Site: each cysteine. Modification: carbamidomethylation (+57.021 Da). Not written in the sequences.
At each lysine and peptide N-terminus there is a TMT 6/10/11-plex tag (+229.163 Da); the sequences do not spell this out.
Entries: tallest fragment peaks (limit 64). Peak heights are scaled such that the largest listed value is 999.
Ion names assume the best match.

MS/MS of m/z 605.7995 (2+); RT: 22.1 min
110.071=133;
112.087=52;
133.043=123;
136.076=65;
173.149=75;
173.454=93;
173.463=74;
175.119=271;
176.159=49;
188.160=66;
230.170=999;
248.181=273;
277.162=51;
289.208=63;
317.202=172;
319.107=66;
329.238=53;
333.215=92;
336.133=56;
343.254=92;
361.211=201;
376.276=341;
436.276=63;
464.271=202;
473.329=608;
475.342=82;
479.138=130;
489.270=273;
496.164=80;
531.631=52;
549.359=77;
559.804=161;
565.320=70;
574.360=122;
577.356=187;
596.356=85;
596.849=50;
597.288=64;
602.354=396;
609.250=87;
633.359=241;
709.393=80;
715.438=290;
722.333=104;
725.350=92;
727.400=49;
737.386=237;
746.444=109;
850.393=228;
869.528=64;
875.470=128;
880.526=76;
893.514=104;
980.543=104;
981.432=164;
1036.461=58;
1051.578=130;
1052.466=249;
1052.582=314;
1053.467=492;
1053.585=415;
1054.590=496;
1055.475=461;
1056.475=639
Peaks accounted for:
ion	m/z
y2	336.133
y3	496.164
y4	609.250
y5	722.333
y6	850.393
b1	361.211
b2	489.270
b3	602.354
b4	715.438
b5	875.470
y2-NH3	319.107
y3-NH3	479.138
a1	333.215
a3	574.360
parent-NH3++	597.288
immonium C(cam)	133.043
cleaved tag	230.170
Plausible peptides:
  MQIICCR[Deamidated] (0.90)
Modified residues: citrullination on R7; Theoretical neutral mass: 1209.5871 Da; Precursor error: -2.2 ppm; Matched intensity: 30%; Bond coverage: 5 of 6; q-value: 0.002; Protein: Acrosomal protein SP-10 (ACRV1, P26436); Protein positions: 251-257; Taxon: Homo sapiens; Stretches of unproven order: C6-R7

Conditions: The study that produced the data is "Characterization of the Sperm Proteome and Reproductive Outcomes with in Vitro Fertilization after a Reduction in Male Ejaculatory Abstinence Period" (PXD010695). Organism: Homo sapiens. Experimental condition: material: sperm from semen; clinical group: normal. Proteolysis: trypsin. Fragment spectra were generated by HCD and measured on Orbitrap Fusion.